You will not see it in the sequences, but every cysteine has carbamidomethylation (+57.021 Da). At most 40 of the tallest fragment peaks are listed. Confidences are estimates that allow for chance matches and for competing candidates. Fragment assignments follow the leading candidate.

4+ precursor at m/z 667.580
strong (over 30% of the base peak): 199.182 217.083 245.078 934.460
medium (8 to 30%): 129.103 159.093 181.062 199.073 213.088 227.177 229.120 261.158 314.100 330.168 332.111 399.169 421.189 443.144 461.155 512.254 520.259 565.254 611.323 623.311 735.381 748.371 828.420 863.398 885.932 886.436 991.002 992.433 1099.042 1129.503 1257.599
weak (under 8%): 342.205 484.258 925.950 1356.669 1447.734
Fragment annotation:
ion	m/z
a2	199.182
y15++	934.460
internal ES	217.083
internal DE	245.078
y3	421.189
y9	1129.503
y13++	828.420
y1-H2O	129.103
b2	227.177
y15+++	623.311
internal DES-H2O	314.100
y10	1257.599
internal LPDW	512.254
y16++	991.002
y4	520.259
internal DESE	461.155
internal PDW	399.169
y2	261.158
internal DES	332.111
internal ES-H2O	199.073
imm W	159.093
y18++	1099.042
internal PD	213.088
y14++ M+1	886.436
y8	992.433
y12++	735.381
y14++	885.932
y7	863.398
y9++	565.254
internal PDWLV	611.323
internal ID	229.120
internal SEL	330.168
y6	748.371
y11	1356.669
b3	342.205
y15-NH3++	925.950
Best hit: LIDESELPDWLVKHEDEVVCNK
Certainty: 99%
Next best: nothing close
PTMs: only the fixed ones; Formula: C117H183N29O40S; Calculated mass: 2666.2898 Da; Cleavages seen: 17 of 21; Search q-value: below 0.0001; Precursor neutral mass: 2666.291 Da; Residues the ladder does not order: S5-E6, E17-V18, N21-K22

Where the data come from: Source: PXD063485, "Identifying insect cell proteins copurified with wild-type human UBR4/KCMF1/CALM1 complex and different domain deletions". organism=Trichoplusia ni. Peptides were generated by digestion with trypsin. Setup: Orbitrap Exploris 480, HCD.